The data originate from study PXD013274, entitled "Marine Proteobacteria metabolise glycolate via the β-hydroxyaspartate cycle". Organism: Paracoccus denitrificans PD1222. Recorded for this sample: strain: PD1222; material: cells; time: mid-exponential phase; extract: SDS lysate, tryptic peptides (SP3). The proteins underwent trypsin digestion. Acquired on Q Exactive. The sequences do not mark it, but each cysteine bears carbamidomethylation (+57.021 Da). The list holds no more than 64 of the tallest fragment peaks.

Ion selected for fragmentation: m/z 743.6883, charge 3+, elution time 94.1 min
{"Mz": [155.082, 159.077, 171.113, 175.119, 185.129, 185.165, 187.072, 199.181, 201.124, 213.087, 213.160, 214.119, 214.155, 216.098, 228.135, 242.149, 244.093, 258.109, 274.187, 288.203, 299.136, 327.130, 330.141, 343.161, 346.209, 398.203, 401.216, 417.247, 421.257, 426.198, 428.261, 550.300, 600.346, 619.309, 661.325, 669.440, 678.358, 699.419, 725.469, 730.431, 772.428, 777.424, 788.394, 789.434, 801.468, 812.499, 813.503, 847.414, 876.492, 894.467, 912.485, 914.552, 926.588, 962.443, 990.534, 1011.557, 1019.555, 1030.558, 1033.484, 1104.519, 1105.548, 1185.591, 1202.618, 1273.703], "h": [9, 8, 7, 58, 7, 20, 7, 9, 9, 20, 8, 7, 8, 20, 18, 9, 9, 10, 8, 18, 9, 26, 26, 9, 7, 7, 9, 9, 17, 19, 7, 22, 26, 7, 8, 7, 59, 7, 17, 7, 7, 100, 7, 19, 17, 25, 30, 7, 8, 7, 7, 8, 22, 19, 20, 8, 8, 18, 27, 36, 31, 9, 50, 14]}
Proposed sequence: ASNGVGYTNYPDNVVQEFVR (prob. 99%)
Mods: none
Molecular formula: C98H145N27O33
Calculated monoisotopic mass: 2228.0498 Da
Taxon: Paracoccus denitrificans
What each peak is: y1 +R 175.119 | y2 +V 274.187 | y3 +F 421.257 | y4 +E 550.300 | y5 +Q 678.358 | y6 +V 777.424 | y7 +V 876.492 | y8 +N 990.534 | y10 +PD 1202.618 | b2 +AS 159.077 | b4 +NG 330.141 | y5-NH3 661.325 | y10-NH3 1185.591 | internal GVG 214.119 | internal PDN 327.130 | internal PDNV 426.198